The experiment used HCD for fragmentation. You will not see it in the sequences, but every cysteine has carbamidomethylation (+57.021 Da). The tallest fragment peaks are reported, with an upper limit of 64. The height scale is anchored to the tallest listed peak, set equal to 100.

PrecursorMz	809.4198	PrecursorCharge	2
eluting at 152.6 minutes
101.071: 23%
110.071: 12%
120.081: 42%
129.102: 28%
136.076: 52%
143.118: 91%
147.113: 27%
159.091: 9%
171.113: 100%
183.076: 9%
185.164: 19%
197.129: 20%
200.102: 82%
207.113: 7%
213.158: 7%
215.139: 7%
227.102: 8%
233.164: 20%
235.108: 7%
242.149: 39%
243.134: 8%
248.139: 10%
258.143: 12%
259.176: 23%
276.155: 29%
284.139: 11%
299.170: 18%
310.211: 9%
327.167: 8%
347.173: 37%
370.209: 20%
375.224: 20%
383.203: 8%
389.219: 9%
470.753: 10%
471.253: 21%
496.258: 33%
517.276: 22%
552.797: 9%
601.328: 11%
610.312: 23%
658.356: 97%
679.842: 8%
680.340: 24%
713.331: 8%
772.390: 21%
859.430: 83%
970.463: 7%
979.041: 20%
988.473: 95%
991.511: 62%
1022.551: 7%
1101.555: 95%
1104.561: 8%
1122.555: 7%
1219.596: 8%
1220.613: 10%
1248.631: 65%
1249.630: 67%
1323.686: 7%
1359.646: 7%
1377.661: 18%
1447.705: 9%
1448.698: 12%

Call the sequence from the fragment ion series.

Neutral precursor mass: 1616.825 Da, from m/z 809.4198 at charge 2+.

y ions: C-terminus first, starting mass water plus a proton (19.018):
y1 147.113: +128.095 = K
y2 276.155: +129.042 = E
y3 375.224: +99.069 = V
y5 658.356: +283.132 = perhaps P + W (order unknown)
y6 772.390: +114.034 = N
y7 859.430: +87.040 = S
y8 988.473: +129.043 = E
y9 1101.555: +113.082 = L/I
y10 1248.631: +147.076 = F
What remains between the final y ion and the whole peptide (MH+)? 369.20 = an unresolved gap

Here is the b series, read from the N-terminus and starting from a proton (1.007):
b2 171.113: +170.106 = perhaps A + V, or G + L/I (order unknown)
b3 242.149: +71.036 = A
b4 370.209: +128.060 = Q
b5 517.276: +147.067 = F

Reading, N- to C-terminus: [170.106]AQFLESN[283.132]VEK (unresolved stretches are given as masses). Leu and Ile weigh the same, so both are written L.

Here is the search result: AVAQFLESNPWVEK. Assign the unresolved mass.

AV weighs 170.106, for the gap of 170.106.
PW weighs 283.132, for the gap of 283.132.
Its calculated mass is 1616.820 Da, and the precursor gives 1616.825.

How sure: 99%
Fragment annotation:
  171.113 b2
  658.356 y5
  1101.555 y9
  988.473 y8
  143.118 a2
  859.430 y7
  200.102 int(AQ)
  1249.630 y10 iso1
  1248.631 y10
  120.081 imm. F
  242.149 b3
  347.173 int(AQF)
  276.155 y2
  129.102 y1-H2O
  147.113 y1
  101.071 imm. Q
  517.276 b5
  772.390 y6
  375.224 y3
  370.209 b4
  299.170 int(VAQ)
  258.143 y2-H2O
  284.139 int(PW)
  159.091 imm. W
  389.219 int(QFL)
  243.134 int(LE)
  679.842 y11-H2O++
  1359.646 y11-NH3
  215.139 int(LE-CO)
  970.463 y8-H2O